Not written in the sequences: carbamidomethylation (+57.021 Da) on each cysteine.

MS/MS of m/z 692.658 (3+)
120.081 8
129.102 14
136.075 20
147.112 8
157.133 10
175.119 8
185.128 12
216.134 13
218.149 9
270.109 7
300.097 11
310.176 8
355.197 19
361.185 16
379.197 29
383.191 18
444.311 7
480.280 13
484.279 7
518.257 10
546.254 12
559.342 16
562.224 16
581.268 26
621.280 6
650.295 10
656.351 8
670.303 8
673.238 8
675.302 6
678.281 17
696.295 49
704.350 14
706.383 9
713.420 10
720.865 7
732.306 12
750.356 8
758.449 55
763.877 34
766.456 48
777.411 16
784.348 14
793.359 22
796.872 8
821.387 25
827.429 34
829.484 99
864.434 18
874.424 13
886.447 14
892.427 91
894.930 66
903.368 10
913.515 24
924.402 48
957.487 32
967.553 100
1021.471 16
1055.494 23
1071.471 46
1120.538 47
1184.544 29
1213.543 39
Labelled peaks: 129.102 y1-H2O+, 136.075 imm. Y, 147.112 y1+, 216.134 b2+, 218.149 y2+, 361.185 b3-H2O+, 379.197 b3+, 444.311 y4+, 559.342 y5+, 581.268 b4+, 675.302 internal-PVYEDA, 678.281 b5-H2O+, 696.295 b5+, 706.383 y6+, 713.420 y7-CH4SO+, 777.411 y7+, 793.359 b6+, 874.424 b7-H2O+, 892.427 b7+, 957.487 y9-CH4SO+, 1021.471 y9+, 1055.494 b8+, 1184.544 b9+
First choice: SKYW[Oxidation]DPVYEDAM[Oxidation]DLIAK
Probability: 0.90
PTMs: oxidation on W4 and oxidation on M12; Intensity explained: 34%; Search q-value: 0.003; Protein match: Citrate synthase (PPAR00522_LOCUS15355, A0A6U0X887); Precursor neutral mass: 2074.952 Da

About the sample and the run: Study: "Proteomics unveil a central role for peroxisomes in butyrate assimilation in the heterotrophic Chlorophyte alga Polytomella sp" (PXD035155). The sample was obtained from Polytomella sp. SAG 198.80. The sample: strain: SAG 198.80; material: cells; medium: HBP medium with butyrate (1 gC/L); time: exponential growth phase. Enzyme used for proteolysis: trypsin. The instrument in this experiment was Q Exactive HF.